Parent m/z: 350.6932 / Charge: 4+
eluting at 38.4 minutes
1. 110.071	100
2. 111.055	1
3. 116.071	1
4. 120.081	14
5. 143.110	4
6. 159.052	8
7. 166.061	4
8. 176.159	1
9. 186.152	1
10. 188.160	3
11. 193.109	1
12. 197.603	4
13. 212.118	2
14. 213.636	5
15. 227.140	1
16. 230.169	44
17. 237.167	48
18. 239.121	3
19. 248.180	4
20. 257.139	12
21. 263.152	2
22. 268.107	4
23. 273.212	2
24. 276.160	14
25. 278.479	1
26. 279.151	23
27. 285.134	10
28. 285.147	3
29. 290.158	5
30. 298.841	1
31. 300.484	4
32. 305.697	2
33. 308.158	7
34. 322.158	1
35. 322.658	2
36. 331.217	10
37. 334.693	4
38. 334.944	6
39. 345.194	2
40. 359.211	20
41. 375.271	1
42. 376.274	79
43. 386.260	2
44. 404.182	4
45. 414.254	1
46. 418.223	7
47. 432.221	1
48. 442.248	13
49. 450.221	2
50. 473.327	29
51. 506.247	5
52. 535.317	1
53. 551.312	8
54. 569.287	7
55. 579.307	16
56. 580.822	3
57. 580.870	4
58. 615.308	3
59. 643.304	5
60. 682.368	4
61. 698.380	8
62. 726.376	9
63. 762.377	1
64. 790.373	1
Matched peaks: 376.274 y(1) +K[+229.1629] | 473.327 y(2) +P | 237.167 y(2) 2+ | 305.697 y(3) 2+ +H | 298.841 y(5) 3+ +HF | 359.211 b(1) +[+229.1629]-E | 506.247 b(2) +M[+15.9949] | 643.304 b(3) +H | 322.158 b(3) 2+ | 790.373 b(4) +F | 442.248 b(2)-CH4SO | 579.307 b(3)-CH4SO | 726.376 b(4)-CH4SO | 331.217 a(1) | 615.308 a(3) | 762.377 a(4) | 334.693 parent-CH4SO 4+ | 257.139 int. HF-CO | 285.134 int. HF | 110.071 immonium H | 120.081 immonium F | 230.169 tag ion | 334.944 parent-CH4SO 4+ 13C
Interpretation: [+229.1629]-EM[+15.9949]HFHPK[+229.1629] (prob. 0.99)
Mods: a TMT 6/10/11-plex tag on the N-terminus, oxidation on M2 and a TMT 6/10/11-plex tag on K7 | Chemical formula: C58[13C]8H100N14[15N]2O15S | Theoretical neutral mass: 1398.7484 Da | Error: -3.3 ppm | Intensity explained: 72% | Bonds covered: 6 of 6 | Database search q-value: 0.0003 | Observed mass: 1398.744 Da

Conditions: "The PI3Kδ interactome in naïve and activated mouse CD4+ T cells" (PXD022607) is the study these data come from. The biological source of the sample is Mus musculus. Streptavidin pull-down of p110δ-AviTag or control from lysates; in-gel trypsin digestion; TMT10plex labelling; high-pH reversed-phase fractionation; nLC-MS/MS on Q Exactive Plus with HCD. Sample details: material: CD4+ T cell blasts; extract: streptavidin affinity purification; mixed: p110δ-AviTag vs control pull-down, unstimulated vs TCR-stimulated. Digestion enzyme: trypsin. Fragmentation: HCD; instrument: Q Exactive Plus.